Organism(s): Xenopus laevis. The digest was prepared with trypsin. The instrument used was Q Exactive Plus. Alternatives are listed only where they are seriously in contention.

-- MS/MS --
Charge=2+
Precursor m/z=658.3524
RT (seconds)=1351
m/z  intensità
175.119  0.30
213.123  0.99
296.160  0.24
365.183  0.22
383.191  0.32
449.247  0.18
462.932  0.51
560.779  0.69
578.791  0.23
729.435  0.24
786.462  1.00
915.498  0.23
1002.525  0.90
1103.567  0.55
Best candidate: (+42.01)-AVTSEGAGGAGLKR (90%)
PTMs: acetylation on the N-terminus
Formula: C54H94N18O20
Error: +0.8 ppm
Explained intensity: 75%
Backbone bonds with an ion: 6 of 13
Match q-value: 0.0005
Precursor neutral mass: 1314.690 Da
Order taken from the database: A1-V2, A7-K13
Peak labels: y1 at 175.12 | b2 at 213.12 | b3-H2O at 296.16 | b4-H2O at 383.19 | y10-H2O²⁺ at 449.25 | y8 at 729.44 | y9 at 786.46 | y10 at 915.50 | y11 at 1002.53 | y12 at 1103.57